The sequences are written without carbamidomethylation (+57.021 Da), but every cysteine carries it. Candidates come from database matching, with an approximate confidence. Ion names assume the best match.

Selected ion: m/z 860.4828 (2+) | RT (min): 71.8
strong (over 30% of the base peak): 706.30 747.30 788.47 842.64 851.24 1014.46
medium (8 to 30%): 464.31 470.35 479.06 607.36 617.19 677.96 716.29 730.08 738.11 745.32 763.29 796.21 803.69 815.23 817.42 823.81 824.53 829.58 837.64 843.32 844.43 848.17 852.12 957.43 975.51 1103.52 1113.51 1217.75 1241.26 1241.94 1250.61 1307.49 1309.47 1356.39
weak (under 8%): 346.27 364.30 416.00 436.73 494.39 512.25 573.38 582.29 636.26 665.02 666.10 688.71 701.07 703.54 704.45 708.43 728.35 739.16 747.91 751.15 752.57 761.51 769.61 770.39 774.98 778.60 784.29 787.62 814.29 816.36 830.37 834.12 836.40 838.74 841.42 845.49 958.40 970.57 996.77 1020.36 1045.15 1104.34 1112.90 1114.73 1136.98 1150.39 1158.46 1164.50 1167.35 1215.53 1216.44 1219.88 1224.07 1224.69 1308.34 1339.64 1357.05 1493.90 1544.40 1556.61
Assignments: 617.19 is y5, 745.32 is y6 +Q, 957.43 is y8 +VI, 1014.46 is y9 +G, 1113.51 is y10 +V, 747.30 is y13(2+) +HDQ, 479.06 is b4, 607.36 is b5 +Q, 706.30 is b6 +V, 763.29 is b7 +G, 975.51 is b9 +VI, 1103.52 is b10 +Q, 1250.61 is b11 +F, 1307.49 is b12 +G, 728.35 is y6-17, 841.42 is y7-17, 1339.64 is y12-17, 346.27 is b3-18, 844.43 is b8-18, 851.24 is precursor-18(2+), 1104.34 is b10+i, 1308.34 is b12+i
Interpretation: LLHDQVGVIQFGPYK[+6.0201]
P(correct): 99%
Close rivals: n/a
PTMs: a heavy SILAC label on K15; Formula: C75[13C]6H124N20O21; Explained intensity: 42%; Bonds covered: 9 of 14; Organism: Mus musculus; Measured neutral mass: 1718.951 Da

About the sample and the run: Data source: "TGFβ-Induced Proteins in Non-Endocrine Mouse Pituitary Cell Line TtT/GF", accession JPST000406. Organism: Mus musculus. Experimental condition: strain: TtT/GF; material: cultured cells; silac mix: vehicle (light) and SB431542 TGFβ receptor I inhibitor (heavy); fraction: fraction 15. Digestion: trypsin. Analysis was carried out on LTQ Orbitrap. The fragment scans are low resolution (about ±0.5 m/z).